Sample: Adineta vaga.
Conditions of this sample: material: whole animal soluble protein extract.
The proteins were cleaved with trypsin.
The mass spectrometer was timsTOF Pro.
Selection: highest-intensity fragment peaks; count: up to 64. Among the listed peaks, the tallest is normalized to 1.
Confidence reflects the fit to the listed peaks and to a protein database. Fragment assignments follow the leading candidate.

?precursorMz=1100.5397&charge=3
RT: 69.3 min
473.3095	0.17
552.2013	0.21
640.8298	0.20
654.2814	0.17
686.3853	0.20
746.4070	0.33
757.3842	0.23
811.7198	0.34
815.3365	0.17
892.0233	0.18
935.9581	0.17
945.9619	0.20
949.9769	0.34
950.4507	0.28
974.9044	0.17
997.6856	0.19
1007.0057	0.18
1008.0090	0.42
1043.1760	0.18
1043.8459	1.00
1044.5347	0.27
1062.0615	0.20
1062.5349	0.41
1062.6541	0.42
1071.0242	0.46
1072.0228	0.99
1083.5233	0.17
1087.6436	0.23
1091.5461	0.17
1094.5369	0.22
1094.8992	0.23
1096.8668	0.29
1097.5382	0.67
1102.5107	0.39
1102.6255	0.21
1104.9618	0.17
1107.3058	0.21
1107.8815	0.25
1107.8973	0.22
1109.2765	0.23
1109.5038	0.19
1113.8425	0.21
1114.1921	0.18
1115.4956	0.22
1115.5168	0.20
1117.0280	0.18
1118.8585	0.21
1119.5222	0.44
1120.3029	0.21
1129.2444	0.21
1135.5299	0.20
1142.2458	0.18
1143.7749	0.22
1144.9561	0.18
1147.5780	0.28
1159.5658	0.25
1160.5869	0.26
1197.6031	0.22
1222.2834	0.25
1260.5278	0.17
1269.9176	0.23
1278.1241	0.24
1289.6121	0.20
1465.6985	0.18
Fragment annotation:
473.31: y4
1062.53: y9
1159.57: y10 +P
1197.60: y20++
1043.18: y26+++
746.41: b7
949.98: b16++
1071.02: b18++ +IE
1044.53: y9-H2O
1094.54: p-H2O+++
Plausible peptides:
1) TAPSYILC(+57.02)THEKPDVWIEPNDSC(+57.02)IVQVK, 0.60
Observed mass: 3298.597 Da